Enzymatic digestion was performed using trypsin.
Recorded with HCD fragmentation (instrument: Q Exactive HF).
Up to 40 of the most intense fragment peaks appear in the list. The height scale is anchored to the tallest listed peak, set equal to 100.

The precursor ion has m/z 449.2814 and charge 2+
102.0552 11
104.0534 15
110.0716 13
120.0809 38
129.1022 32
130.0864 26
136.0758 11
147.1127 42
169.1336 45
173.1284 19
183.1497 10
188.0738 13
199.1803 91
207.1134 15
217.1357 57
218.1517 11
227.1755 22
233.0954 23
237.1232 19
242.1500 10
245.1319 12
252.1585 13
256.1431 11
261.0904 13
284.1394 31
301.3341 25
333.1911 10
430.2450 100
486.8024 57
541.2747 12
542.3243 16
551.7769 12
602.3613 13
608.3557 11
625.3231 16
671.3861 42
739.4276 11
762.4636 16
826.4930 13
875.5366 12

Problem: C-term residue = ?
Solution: Lysine, K.

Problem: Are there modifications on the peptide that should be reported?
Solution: The answer is no.

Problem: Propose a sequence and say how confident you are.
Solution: LILQPWK (95%)

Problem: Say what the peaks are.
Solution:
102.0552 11 ?
104.0534 15 ?
110.0716 13 ?
120.0809 38 ?
129.1022 32 y1-H2O
130.0864 26 y1-NH3
136.0758 11 ?
147.1127 42 y1
169.1336 45 ?
173.1284 19 ?
183.1497 10 ?
188.0738 13 ?
199.1803 91 a2
207.1134 15 ?
217.1357 57 ?
218.1517 11 ?
227.1755 22 b2
233.0954 23 ?
237.1232 19 ?
242.1500 10 ?
245.1319 12 ?
252.1585 13 ?
256.1431 11 ?
261.0904 13 ?
284.1394 31 ?
301.3341 25 ?
333.1911 10 y2
430.2450 100 y3
486.8024 57 ?
541.2747 12 y4-NH3
542.3243 16 ?
551.7769 12 ?
602.3613 13 ?
608.3557 11 ?
625.3231 16 ?
671.3861 42 y5
739.4276 11 ?
762.4636 16 ?
826.4930 13 ?
875.5366 12 ?

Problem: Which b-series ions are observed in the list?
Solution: b2.